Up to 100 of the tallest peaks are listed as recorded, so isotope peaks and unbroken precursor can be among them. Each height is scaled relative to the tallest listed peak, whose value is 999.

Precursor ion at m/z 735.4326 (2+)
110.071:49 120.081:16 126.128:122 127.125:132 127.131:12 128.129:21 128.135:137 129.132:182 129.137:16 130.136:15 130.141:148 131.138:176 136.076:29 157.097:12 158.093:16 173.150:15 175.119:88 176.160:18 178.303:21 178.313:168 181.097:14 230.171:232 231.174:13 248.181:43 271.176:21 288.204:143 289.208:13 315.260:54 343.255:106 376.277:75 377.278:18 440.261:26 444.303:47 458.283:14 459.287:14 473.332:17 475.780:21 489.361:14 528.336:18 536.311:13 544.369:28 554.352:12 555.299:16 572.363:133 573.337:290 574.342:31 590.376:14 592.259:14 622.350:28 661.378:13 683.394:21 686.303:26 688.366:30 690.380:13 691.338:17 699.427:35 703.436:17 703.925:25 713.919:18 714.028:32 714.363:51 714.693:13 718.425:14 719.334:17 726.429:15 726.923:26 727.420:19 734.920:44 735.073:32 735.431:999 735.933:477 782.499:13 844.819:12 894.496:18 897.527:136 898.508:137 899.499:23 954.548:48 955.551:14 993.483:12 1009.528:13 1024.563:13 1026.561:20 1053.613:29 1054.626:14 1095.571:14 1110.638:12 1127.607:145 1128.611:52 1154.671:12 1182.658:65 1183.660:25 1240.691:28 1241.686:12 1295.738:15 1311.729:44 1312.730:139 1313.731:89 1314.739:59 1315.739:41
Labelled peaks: 175.119 -> y1; 288.204 -> y2; 573.337 -> y5; 688.366 -> y6; 898.508 -> y8; 1026.561 -> y9; 1127.607 -> y10; 343.255 -> b1; 444.303 -> b2; 572.363 -> b3; 782.499 -> b5; 897.527 -> b6; 954.548 -> b7; 1053.613 -> b8; 1182.658 -> b9; 1295.738 -> b10; 158.093 -> y1-NH3; 271.176 -> y2-NH3; 1009.528 -> y9-NH3; 555.299 -> y10-H2O^2+; 554.352 -> b3-H2O; 315.260 -> a1; 544.369 -> a3; 1154.671 -> a9; 726.429 -> prec-H2O^2+; 726.923 -> prec-NH3^2+; 735.431 -> prec^2+; 157.097 -> internal GV; 230.171 -> intact tag; 126.128 -> reporter; 127.125 -> reporter; 127.131 -> reporter; 128.129 -> reporter; 128.135 -> reporter; 129.132 -> reporter; 129.137 -> reporter; 130.136 -> reporter; 130.141 -> reporter; 131.138 -> reporter; 231.174 -> intact tag iso1; 289.208 -> y2 iso1; 574.342 -> y5 iso1; 727.420 -> prec-NH3^2+ iso1; 735.933 -> prec^2+ iso1; 955.551 -> b7 iso1; 1054.626 -> b8 iso1; 1128.611 -> y10 iso1; 1183.660 -> b9 iso1
Assignment: [TMT6plex]-ITQPLDGVEIR
Conf.: 99%
Modifications: a TMT 6/10/11-plex tag on the N-terminus | Precursor mass error: +3.7 ppm | Intensity explained: 74% | Cleavages seen: 9 of 10 | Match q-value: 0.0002 | Precursor neutral mass: 1468.851 Da | Stretches of unproven order: P4-L5

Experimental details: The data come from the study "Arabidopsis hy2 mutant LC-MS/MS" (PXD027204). Biological source: Arabidopsis thaliana. Sample details: strain: Col-4; material: seedlings; genotype: wild type; medium: half-strength Murashige and Skoog, 1% sucrose, agar; fraction: 5. The proteins underwent trypsin digestion. The instrument in this experiment was Orbitrap Fusion Lumos; ions were fragmented by HCD.